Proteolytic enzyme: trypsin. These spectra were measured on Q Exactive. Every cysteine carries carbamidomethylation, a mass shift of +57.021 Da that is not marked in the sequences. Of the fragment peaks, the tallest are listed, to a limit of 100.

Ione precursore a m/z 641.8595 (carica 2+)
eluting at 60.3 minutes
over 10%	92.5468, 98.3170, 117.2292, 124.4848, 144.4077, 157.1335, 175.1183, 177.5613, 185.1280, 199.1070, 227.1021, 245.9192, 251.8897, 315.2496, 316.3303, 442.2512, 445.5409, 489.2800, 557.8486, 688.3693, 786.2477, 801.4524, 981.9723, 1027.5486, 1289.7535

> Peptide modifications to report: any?
Nope.

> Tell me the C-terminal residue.
Arginine (R)

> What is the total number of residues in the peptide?
12 amino acid residues.

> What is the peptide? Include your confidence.
ALAPELAQSNIR - 0.99

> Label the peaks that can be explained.
157.1335 (a2), 175.1183 (y1), 185.1280 (b2), 489.2800 (y4), 688.3693 (y6), 801.4524 (y7), 1027.5486 (y9)